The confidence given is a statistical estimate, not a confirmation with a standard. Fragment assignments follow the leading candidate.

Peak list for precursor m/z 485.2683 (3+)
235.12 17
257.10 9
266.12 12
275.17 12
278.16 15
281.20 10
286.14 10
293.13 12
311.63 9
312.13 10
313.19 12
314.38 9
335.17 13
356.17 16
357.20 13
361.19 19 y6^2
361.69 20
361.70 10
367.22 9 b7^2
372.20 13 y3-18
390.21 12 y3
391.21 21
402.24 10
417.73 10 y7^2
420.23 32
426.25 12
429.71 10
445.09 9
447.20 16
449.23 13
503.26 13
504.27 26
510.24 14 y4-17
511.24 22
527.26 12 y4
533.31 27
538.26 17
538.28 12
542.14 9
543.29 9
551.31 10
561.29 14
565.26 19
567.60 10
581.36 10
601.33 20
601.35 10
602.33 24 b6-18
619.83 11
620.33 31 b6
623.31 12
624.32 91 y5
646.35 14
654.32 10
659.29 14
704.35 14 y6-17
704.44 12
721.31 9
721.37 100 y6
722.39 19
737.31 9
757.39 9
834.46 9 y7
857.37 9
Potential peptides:
* SIKGYALPPHNSR[Methyl]: toss-up, 40%
Neutral mass: 1452.783 Da

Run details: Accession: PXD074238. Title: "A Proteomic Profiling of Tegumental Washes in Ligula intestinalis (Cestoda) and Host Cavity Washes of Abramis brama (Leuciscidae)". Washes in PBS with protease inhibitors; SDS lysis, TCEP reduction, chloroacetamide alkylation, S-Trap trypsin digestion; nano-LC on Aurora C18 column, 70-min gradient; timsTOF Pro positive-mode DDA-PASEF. Sample conditions: extract: PBS wash with protease inhibitors. Proteins were subjected to digestion with trypsin. Data were collected on timsTOF Pro.